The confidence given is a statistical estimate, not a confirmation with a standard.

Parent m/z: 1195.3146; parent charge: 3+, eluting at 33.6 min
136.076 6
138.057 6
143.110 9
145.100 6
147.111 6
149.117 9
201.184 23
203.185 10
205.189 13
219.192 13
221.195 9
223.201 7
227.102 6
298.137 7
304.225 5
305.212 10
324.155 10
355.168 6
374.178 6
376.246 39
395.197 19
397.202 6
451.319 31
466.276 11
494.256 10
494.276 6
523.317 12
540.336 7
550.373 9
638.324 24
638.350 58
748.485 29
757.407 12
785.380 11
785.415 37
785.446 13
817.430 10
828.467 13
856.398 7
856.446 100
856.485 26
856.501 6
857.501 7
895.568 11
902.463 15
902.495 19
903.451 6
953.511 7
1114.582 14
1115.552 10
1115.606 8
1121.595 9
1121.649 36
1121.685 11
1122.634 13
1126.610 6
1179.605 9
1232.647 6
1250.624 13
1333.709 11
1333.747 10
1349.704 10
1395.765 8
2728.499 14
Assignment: (+304.21)-AFDFAPPEAVPEQK(+304.21)DPDPEFPTVK(+304.21), 0.99
Chemical formula: C145[13C]21H251N36[15N]3O48 | Monoisotopic mass: 3582.9014 Da | Mass error: +5.7 ppm | Intensity explained: 51% | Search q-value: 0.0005 | Protein's organism: Felis catus
Assignments: 227.102 int(PE), 305.212 cleaved tag, 324.155 int(PPE), 376.246 b1, 451.319 y1, 523.317 b2, 638.350 b3, 748.485 y4, 785.415 b4, 856.446 b5, 895.568 y5, 902.495 int(PEQK(+304.21)D), 953.511 b6, 1121.649 y7, 1179.605 b8, 1232.647 b9-H2O, 1250.624 b9, 1333.747 y9, 1349.704 b10, 2728.499 y19

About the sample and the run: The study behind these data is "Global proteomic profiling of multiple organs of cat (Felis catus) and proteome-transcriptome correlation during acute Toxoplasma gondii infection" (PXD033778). This sample is of Felis catus origin. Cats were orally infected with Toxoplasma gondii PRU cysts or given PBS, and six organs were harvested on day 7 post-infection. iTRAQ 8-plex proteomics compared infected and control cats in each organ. Sample conditions: time: 7 days post-infection. Proteins were subjected to digestion with trypsin. Acquisition instrument: TripleTOF 5600.